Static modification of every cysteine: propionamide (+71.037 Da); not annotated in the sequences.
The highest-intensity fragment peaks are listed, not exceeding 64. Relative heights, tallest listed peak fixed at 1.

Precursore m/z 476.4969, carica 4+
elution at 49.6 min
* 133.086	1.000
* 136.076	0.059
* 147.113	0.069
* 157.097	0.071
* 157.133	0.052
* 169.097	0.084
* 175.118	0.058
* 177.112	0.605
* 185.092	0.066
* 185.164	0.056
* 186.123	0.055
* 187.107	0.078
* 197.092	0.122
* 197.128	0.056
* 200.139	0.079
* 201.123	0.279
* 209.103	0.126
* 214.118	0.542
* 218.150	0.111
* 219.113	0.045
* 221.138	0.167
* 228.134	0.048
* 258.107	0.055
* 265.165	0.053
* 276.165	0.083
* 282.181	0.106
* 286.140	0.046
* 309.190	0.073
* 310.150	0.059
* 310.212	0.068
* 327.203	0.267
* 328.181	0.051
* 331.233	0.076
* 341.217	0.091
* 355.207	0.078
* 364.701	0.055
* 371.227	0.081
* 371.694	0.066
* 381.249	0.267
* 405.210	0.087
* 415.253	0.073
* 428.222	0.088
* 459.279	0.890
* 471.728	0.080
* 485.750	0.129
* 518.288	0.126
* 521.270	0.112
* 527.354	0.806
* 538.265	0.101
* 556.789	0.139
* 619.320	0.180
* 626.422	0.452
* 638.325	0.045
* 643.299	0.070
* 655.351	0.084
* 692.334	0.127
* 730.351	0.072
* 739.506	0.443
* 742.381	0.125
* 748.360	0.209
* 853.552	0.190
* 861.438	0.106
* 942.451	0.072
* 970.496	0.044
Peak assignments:
175.118  y1 +R
276.165  y2 +T
405.210  y3 +E
518.288  y4 +I
655.351  y5 +H
328.181  y5++
742.381  y6 +S
371.694  y6++
970.496  y8 +DL
485.750  y8++
521.270  y9++ +A
556.789  y10++ +A
219.113  b4++
538.265  b5 +T
692.334  b7 +PG
638.325  y5-NH3
201.123  a2
Peptide call: DIAHTPGVAADLSHIETR - 99%
Elemental formula: C81H131N25O28
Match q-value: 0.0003
Protein: Malate dehydrogenase, mitochondrial (MDH2, Q32LG3)
Residues: 57-74
Observed mass: 1901.958 Da

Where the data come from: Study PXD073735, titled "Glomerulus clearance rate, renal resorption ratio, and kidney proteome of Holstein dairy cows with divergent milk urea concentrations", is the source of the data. Organism(s): Bos taurus. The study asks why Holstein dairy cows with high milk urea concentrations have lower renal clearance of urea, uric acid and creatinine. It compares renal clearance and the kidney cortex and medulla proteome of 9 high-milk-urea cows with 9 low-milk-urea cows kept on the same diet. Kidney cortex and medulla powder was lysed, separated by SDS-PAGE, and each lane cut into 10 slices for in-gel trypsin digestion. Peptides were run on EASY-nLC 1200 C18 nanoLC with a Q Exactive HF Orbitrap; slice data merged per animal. Sample conditions: strain: German Holstein; material: kidney cortex and medulla; medium: total mixed ration, 15% crude protein. Digest: trypsin. Instrument | Q Exactive HF.